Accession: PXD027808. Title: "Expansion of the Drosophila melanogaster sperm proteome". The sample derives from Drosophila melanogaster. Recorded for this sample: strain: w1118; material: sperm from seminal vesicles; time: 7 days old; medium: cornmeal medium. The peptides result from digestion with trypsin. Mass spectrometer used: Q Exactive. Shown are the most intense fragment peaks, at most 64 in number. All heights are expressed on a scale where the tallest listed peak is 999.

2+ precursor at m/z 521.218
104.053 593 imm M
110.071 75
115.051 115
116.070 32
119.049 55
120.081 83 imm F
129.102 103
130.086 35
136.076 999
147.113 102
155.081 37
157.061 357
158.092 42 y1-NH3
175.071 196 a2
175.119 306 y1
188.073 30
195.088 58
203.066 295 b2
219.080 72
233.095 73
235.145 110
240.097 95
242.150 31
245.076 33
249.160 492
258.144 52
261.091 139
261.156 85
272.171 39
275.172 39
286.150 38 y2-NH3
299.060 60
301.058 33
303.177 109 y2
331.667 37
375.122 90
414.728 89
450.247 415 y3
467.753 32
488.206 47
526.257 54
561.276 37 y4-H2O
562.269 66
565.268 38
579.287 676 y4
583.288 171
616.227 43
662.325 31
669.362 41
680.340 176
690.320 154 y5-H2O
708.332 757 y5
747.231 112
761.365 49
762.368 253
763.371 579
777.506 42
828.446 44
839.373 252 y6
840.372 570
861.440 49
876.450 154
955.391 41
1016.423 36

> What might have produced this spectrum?
1) SDMEEFQR (prob. 99%)

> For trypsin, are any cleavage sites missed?
There are none.

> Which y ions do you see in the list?
y1, y2, y3, y4, y5 and y6.

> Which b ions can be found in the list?
b2.

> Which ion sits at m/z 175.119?
mz=175.119; ion=y1; description=the last residue (R), charge 1+